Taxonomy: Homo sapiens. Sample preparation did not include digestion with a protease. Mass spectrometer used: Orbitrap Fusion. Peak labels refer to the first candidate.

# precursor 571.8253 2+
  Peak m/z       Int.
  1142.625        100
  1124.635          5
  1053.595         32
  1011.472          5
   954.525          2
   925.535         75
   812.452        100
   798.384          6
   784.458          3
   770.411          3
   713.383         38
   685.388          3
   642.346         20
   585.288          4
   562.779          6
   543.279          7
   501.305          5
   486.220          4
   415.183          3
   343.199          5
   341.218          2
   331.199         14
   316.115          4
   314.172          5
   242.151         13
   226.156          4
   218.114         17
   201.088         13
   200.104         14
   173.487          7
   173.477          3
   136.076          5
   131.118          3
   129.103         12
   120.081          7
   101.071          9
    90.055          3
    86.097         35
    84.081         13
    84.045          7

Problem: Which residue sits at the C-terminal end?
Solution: Alanine [A].

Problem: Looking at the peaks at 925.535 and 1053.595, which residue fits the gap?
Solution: The peaks are 128.060 apart, matching glutamine (Q) with residue mass 128.059.

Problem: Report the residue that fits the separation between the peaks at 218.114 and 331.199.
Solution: For a gap of 113.085, the match is leucine or isoleucine (L/I), with residue mass 113.084.

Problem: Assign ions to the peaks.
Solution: imm E-H2O at 84.045, imm K-NH3 at 84.081, imm L/I at 86.097, y1 at 90.055, imm Q at 101.071, y2-H2O at 200.104, y2-NH3 at 201.088, y2 at 218.114, internal-LQ at 242.151, y3-NH3 at 314.172, internal-DEA at 316.115, y3 at 331.199, internal-VLQ at 341.218, b3 at 343.199, internal-VDEA at 415.183, y5 at 501.305, b5 at 543.279, b6 at 642.346, a7 at 685.388, b7 at 713.383, a8 at 784.458, b8 at 812.452, b9 at 925.535, b10 at 1053.595

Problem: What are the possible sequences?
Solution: KVDEAVAVLQA
Chance of being right: 99%

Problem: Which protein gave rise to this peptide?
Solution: Polyadenylate-binding protein 1 (PABPC1, P11940), residues 606 to 616 (shared; other genes: 2).

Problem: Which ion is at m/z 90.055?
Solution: The m/z 90.055 peak is y1, meaning the last residue (A), charge 1+.

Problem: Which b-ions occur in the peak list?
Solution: b3, b5, b6, b7, b8, b9 and b10.